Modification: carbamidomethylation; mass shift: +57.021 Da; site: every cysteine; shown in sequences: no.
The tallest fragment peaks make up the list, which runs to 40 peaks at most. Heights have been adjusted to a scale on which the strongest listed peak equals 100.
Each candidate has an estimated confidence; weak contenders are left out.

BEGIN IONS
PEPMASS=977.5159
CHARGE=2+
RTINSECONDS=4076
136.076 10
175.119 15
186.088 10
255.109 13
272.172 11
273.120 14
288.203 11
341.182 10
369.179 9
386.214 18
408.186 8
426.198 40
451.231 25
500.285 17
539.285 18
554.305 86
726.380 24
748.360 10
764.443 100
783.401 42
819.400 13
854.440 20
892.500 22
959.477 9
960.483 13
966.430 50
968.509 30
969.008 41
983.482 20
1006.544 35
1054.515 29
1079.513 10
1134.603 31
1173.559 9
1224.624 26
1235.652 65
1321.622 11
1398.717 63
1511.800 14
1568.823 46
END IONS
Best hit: QGSIGLYTQNQPLPAGGPR 0.99
Modifications: none
Elemental formula: C85H136N26O27
Mass error: +5.3 ppm
Share of listed intensity explained: 62%
Backbone bonds with an ion: 13 of 18
Organism: Homo sapiens
Order taken from the database: Q1-G2, I4-G5, P12-L13, P14-A15
Interpreted peaks:
175.119 y1 +R
272.172 y2 +P
386.214 y4 +GG
554.305 y6 +PA
764.443 y8 +PL
892.500 y9 +Q
1006.544 y10 +N
1134.603 y11 +Q
1235.652 y12 +T
1398.717 y13 +Y
1511.800 y14 +L
186.088 b2 +QG
273.120 b3 +S
255.109 b3-H2O
369.179 b4-NH3
426.198 b5-NH3
539.285 b6-NH3
1173.559 b11-NH3
968.509 precursor-H2O++
969.008 precursor-NH3++
136.076 Imm-Y

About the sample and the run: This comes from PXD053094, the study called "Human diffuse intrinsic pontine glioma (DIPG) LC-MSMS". Sample source (organism): Homo sapiens. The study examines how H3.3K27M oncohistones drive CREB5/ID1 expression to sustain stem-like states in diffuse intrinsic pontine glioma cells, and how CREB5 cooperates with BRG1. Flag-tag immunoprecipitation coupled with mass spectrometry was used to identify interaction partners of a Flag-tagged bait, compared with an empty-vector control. Digestion of the proteins employed trypsin. Spectra were recorded on Q Exactive HF using HCD fragmentation.